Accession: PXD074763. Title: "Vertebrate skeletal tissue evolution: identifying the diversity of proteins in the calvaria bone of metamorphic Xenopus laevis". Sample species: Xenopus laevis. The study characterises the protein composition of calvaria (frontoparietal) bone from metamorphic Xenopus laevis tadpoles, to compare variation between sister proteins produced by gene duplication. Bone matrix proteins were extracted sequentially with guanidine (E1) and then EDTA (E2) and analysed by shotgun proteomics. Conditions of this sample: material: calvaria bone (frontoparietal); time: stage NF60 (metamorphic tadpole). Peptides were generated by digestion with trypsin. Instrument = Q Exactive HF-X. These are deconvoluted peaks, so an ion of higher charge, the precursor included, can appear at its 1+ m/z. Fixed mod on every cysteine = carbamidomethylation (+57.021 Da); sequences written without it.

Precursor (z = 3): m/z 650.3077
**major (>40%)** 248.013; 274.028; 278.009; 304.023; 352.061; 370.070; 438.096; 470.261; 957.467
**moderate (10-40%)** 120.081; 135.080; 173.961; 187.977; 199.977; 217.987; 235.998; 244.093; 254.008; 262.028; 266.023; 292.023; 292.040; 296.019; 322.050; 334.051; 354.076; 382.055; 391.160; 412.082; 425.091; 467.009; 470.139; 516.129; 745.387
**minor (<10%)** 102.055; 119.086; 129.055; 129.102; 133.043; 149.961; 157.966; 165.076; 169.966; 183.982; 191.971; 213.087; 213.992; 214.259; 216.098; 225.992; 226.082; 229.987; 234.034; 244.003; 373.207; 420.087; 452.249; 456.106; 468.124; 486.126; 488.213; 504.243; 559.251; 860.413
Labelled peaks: 373.207: y3 +PEK, 470.261: y4 +P, 745.387: y6 +FQ, 860.413: y7 +D, 957.467: y8 +P, 244.093: b2 +NE, 391.160: b3 +F, 504.243: b4 +L, 129.102: y1-H2O, 452.249: y4-H2O, 226.082: b2-H2O, 216.098: a2, 102.055: imm. E, 120.081: imm. F, 133.043: imm. C(cam)
Top hit: NEFLTCLNPDFQPPEK
Probability correct: 0.99
Mods: only the fixed ones
Monoisotopic mass: 1947.9037 Da
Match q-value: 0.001
Order taken from the database: N1-E2, T5-N8, F11-Q12, P14-K16